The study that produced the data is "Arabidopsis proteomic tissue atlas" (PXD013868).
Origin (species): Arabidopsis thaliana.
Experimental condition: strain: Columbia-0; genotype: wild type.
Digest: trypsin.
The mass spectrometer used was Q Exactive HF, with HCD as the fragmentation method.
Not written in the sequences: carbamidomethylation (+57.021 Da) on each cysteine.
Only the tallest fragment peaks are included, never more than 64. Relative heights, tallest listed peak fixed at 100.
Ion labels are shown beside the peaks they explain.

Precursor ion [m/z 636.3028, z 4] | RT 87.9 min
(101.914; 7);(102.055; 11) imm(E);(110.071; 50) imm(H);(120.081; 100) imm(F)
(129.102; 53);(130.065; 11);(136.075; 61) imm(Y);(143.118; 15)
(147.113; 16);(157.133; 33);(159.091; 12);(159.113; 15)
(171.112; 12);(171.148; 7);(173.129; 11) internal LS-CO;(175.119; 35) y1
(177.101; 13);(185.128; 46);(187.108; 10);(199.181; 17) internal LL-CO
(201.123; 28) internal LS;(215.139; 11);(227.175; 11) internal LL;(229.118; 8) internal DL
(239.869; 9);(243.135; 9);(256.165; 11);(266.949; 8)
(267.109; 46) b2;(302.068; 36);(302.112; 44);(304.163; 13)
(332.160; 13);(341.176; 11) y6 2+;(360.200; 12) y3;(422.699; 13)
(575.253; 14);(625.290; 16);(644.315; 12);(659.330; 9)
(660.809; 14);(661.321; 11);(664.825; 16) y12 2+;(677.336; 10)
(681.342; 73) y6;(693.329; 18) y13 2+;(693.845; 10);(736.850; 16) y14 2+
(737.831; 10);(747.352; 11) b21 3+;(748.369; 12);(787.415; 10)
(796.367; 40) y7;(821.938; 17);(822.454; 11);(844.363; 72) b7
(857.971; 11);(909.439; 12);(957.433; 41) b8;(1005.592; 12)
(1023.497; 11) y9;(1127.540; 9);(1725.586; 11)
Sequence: HEPTYTDLLSGFGTNIDPSHGQR - almost certain
Theoretical neutral mass: 2541.1884 Da
Precursor error: -2.5 ppm
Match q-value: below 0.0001